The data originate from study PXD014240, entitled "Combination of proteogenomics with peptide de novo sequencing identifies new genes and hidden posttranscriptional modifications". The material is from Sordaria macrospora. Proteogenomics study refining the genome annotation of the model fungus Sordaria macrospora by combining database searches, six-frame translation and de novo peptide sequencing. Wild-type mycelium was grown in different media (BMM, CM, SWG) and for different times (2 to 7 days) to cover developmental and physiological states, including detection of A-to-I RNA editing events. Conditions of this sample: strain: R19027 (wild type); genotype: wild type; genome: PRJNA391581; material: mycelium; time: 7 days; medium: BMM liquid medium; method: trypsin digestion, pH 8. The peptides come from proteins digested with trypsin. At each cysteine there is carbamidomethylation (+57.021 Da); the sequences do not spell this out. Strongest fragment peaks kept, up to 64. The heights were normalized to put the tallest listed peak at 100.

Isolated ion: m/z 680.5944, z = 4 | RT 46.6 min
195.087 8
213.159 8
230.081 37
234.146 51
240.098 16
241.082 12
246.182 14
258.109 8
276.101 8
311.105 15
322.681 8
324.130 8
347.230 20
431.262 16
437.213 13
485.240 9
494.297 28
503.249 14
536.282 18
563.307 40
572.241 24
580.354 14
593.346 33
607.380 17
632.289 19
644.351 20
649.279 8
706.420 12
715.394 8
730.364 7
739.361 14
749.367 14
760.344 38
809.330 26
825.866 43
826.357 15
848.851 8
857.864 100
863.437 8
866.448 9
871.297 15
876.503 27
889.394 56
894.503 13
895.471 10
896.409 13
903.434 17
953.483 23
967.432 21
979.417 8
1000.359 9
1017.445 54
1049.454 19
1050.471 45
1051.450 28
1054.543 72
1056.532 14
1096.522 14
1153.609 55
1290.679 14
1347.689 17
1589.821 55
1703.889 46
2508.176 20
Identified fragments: 234.146 (y2 +SK), 347.230 (y3 +I), 494.297 (y4 +F), 607.380 (y5 +I), 866.448 (y8 +GSD), 953.483 (y9 +S), 1054.543 (y10 +T), 1153.609 (y11 +V), 1290.679 (y12 +H), 1347.689 (y13 +G), 1589.821 (y15 +IE), 503.249 (b5), 632.289 (b6 +E), 760.344 (b7 +Q), 889.394 (b8 +E), 1017.445 (b9 +Q), 730.364 (y14-NH3++), 485.240 (b5-H2O), 324.130 (int EGH), 437.213 (int IEGH)
Putative peptide: TGSKEEQEQIIEGHVTSGSDIFISK (confidence 99%)
PTMs: none
Bonds covered: 16 of 24
Taxon: Sordaria macrospora
Order taken from the database: T1-E5, I11-E12, G18-D20, S24-K25
Likely interfering peptide: LHTLQITSLPPTDDDDDEAPM[+15.9949]RPK, 4+, precursor 681.08. Ions: 644.351 (y5), 706.420 (b6), 715.394 (y6), 894.503 (b8)